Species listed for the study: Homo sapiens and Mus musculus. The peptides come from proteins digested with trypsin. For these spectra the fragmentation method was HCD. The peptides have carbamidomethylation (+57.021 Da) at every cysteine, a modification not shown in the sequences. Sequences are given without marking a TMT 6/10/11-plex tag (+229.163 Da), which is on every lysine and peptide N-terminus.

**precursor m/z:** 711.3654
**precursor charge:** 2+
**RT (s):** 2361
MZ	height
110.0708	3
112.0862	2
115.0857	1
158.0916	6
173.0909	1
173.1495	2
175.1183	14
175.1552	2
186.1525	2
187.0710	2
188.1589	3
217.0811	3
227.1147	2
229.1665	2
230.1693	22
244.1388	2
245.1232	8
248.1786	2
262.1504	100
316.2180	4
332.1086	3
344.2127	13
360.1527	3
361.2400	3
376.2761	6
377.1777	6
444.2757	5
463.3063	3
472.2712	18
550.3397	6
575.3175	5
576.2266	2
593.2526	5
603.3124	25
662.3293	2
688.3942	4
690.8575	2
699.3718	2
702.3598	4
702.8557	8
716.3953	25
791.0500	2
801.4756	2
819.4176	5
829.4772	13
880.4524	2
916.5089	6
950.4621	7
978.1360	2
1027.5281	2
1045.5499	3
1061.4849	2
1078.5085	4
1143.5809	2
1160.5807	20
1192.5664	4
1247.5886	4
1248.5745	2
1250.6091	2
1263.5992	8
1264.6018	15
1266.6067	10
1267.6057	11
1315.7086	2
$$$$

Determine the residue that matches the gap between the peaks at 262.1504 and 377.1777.
Spacing 115.0273 -> aspartate (D), residue mass 115.0269.

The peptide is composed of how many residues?
A total of 10 residues.

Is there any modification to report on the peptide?
None to report.

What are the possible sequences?
NQMLISEDSR
Estimated confidence: very strong, 99%

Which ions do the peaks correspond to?
175.12: y1, 262.15: y2, 377.18: y3, 593.25: y5, 819.42: y7, 950.46: y8, 1078.51: y9, 344.21: b1, 472.27: b2, 603.31: b3, 716.40: b4, 829.48: b5, 916.51: b6, 1045.55: b7, 1160.58: b8, 158.09: y1-NH3, 244.14: y2-H2O, 245.12: y2-NH3, 360.15: y3-NH3, 576.23: y5-NH3, 1061.48: y9-NH3, 699.37: b4-NH3, 316.22: a1, 444.28: a2, 575.32: a3, 702.36: precursor-H2O(2+), 702.86: precursor-NH3(2+), 217.08: internal SE, 332.11: internal SED, 112.09: R-NH3 immonium, 230.17: intact tag

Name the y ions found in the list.
y1, y2, y3, y5, y7, y8 and y9.

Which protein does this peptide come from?
Inactive tyrosine-protein kinase 7 (PTK7, Q13308, Homo sapiens), residues 448 to 457; it is shared, with other genes numbering 1.

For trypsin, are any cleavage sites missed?
No site was missed.